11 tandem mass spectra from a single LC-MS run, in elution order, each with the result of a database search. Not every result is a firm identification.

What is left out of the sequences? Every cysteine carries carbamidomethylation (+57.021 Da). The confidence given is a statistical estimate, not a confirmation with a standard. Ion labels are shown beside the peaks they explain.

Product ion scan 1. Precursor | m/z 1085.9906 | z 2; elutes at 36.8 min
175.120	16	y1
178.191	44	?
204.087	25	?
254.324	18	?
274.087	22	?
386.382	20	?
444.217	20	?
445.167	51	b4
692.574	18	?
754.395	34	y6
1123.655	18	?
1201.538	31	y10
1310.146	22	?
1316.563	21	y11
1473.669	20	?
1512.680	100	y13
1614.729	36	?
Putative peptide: NSQDITPVDNSMDSNIHQR
Match probability: 90%
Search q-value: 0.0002 | Taxon: Homo sapiens | Observed mass: 2169.967 Da

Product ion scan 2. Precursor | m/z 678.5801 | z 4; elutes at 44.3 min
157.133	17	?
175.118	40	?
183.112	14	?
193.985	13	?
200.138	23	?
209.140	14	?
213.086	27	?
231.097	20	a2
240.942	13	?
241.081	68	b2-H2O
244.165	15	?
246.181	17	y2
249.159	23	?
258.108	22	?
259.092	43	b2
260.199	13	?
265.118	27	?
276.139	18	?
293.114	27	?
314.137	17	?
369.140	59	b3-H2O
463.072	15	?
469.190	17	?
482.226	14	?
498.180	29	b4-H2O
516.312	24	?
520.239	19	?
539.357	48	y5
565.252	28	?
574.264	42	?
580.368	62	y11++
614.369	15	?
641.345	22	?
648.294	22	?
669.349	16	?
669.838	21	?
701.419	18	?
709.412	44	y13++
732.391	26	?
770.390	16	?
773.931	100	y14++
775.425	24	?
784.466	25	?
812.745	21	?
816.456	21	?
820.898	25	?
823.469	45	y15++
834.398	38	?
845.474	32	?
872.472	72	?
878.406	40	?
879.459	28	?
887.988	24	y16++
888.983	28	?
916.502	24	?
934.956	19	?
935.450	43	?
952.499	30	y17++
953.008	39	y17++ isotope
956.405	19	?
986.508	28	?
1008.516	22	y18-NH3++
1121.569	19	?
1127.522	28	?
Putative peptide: EEQEYEEEVEEEPRPAAKPPVVK
Match probability: 90%
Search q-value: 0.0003 | Taxon: Homo sapiens | Observed mass: 2710.291 Da

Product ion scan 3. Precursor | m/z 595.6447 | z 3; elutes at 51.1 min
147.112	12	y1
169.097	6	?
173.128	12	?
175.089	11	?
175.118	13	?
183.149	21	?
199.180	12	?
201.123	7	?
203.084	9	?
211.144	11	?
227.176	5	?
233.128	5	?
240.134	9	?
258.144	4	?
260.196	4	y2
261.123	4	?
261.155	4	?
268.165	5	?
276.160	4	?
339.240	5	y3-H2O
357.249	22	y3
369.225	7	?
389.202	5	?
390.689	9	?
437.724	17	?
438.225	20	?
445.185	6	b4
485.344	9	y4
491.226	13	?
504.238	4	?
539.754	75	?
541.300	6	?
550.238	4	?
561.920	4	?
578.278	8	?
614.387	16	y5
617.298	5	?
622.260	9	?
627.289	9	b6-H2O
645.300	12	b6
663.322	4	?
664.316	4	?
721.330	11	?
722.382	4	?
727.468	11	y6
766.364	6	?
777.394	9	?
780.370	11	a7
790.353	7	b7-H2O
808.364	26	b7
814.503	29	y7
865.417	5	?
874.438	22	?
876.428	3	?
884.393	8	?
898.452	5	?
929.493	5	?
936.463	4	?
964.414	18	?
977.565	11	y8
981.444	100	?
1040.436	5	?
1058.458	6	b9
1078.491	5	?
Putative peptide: GSYHSLYYSIEKPLK
Match probability: 99%
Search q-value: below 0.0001 | Taxon: Homo sapiens | Observed mass: 1783.912 Da

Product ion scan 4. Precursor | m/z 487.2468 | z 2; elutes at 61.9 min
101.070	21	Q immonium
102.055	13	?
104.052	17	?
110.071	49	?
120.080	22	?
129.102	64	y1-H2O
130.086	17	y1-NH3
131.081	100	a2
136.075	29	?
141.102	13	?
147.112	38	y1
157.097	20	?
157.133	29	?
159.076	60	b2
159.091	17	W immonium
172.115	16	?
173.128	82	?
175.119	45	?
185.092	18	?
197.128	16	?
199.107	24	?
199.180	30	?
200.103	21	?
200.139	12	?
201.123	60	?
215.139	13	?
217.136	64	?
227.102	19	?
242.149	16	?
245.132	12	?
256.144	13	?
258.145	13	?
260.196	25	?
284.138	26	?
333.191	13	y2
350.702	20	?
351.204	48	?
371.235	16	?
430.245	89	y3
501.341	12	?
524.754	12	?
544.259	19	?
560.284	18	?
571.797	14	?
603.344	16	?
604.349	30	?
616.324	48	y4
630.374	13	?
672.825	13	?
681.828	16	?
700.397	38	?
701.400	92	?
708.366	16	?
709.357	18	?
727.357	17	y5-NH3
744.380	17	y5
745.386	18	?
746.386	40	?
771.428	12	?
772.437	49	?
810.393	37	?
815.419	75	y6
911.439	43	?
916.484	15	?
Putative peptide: SAAQWPWK
Match probability: 99%
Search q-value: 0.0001 | Taxon: Homo sapiens | Observed mass: 972.479 Da

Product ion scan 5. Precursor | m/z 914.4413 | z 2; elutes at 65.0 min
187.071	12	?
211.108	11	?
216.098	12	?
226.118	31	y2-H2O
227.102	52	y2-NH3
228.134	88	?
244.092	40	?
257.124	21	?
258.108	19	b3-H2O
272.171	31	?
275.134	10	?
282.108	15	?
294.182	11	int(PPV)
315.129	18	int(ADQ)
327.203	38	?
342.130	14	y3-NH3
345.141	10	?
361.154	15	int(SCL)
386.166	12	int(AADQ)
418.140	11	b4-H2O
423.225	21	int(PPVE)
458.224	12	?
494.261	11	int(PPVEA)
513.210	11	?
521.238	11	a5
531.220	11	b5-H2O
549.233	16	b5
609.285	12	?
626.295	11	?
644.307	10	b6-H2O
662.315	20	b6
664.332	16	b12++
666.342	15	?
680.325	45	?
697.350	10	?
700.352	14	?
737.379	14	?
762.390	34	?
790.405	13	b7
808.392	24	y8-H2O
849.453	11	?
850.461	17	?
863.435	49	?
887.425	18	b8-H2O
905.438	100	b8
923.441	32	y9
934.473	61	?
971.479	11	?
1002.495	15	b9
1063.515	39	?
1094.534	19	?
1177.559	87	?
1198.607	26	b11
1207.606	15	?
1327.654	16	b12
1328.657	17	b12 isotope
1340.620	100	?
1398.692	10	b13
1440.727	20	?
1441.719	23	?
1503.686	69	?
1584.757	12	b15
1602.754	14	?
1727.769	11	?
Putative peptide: STSCLLKDPPVEAADQP
Match probability: 99%
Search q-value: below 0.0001 | Taxon: Homo sapiens | Observed mass: 1826.868 Da

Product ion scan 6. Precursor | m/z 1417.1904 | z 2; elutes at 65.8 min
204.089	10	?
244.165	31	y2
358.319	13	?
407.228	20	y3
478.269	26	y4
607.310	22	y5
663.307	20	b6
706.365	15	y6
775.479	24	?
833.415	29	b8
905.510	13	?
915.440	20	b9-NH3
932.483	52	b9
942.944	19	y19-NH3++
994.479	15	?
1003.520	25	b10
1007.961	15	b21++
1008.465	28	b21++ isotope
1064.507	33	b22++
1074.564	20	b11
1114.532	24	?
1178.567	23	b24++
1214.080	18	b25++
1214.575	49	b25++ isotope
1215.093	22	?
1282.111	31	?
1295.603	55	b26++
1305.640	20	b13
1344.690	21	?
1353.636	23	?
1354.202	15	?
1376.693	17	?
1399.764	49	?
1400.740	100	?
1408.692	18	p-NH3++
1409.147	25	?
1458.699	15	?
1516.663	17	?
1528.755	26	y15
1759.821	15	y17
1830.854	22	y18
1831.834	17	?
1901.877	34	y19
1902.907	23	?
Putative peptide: KEGGQYGLVAACAAGGQGHAMIVEAYPK
Match probability: 90%
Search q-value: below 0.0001 | Taxon: Homo sapiens | Observed mass: 2832.366 Da

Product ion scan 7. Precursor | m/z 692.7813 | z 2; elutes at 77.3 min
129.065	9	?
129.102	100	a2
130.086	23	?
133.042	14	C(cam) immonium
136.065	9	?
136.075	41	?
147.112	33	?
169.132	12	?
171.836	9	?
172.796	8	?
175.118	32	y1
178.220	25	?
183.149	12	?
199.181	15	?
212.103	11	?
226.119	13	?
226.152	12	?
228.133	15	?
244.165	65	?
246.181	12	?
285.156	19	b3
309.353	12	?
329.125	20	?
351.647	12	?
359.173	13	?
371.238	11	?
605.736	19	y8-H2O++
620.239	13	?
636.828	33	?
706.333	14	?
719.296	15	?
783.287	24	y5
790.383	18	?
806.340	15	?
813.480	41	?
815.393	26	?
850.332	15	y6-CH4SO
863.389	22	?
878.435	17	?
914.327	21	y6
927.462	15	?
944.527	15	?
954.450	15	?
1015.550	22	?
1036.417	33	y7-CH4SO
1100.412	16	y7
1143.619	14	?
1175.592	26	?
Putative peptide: GVQWMCDM(ox)WR
Match probability: 85%
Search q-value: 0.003 | Taxon: Homo sapiens | Observed mass: 1383.548 Da

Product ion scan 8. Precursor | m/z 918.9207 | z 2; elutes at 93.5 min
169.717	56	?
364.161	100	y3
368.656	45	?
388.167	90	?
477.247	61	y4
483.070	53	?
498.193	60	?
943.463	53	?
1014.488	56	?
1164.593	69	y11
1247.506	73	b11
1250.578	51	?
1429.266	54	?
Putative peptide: NCNHFSSALSEILCGK
Match probability: 90%
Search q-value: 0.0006 | Taxon: Homo sapiens | Observed mass: 1835.827 Da

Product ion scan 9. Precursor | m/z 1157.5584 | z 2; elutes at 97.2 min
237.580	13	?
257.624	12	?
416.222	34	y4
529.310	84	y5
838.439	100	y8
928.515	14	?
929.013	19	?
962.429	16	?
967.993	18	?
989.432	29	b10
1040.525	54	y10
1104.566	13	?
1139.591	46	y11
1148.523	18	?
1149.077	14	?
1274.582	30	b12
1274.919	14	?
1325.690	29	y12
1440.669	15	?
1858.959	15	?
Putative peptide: SFSTGSDLGHWVTTPPDIPGSR
Match probability: 90%
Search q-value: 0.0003 | Taxon: Homo sapiens | Observed mass: 2313.102 Da

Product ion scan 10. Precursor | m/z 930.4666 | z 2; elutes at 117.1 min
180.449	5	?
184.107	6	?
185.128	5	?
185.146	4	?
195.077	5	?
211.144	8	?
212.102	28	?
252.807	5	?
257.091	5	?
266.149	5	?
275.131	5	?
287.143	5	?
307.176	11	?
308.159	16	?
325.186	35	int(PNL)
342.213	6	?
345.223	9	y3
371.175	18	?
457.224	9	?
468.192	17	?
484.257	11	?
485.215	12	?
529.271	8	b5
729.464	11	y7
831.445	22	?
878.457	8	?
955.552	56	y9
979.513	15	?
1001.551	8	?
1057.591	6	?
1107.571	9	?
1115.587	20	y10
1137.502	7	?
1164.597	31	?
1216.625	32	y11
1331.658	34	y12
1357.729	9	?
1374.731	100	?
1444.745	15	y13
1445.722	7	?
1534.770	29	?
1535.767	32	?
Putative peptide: FGPNLDTCPEGTILGLR
Match probability: 90%
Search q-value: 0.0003 | Taxon: Homo sapiens | Observed mass: 1858.919 Da

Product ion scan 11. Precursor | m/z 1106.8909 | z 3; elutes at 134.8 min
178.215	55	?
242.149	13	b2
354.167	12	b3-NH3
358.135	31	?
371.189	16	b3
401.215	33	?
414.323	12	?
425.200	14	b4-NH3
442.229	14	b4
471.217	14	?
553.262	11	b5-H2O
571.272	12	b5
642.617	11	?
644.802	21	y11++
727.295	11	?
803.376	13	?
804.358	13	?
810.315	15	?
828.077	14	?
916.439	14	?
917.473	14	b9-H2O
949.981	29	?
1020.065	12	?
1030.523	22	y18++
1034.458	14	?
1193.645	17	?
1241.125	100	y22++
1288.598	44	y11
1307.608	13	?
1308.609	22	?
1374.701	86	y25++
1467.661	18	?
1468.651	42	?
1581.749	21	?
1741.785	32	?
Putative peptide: QLEAEPGLPPVQPVFITVDPERDDVEAMAR
Match probability: 60%
Observed mass: 3317.651 Da
Likely interfering peptide: NDQLCLCYDLLECLPER [z=2] - 358.135 = b3 | 401.215 = y3 | 471.217 = b4 | 803.376 = y6 | 1467.661 = y11

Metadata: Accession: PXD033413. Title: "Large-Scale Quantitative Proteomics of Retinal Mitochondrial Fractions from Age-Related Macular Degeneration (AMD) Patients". The specimen is from Homo sapiens. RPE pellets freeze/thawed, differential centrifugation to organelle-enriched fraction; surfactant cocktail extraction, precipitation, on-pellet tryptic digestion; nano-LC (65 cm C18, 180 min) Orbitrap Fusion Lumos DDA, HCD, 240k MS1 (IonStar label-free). Conditions of this sample: material: retinal pigment epithelium, organelle-enriched fraction; clinical group: early AMD (Minnesota Grading System stage 2). The protease here was trypsin. Analysis was carried out on Orbitrap Fusion Lumos.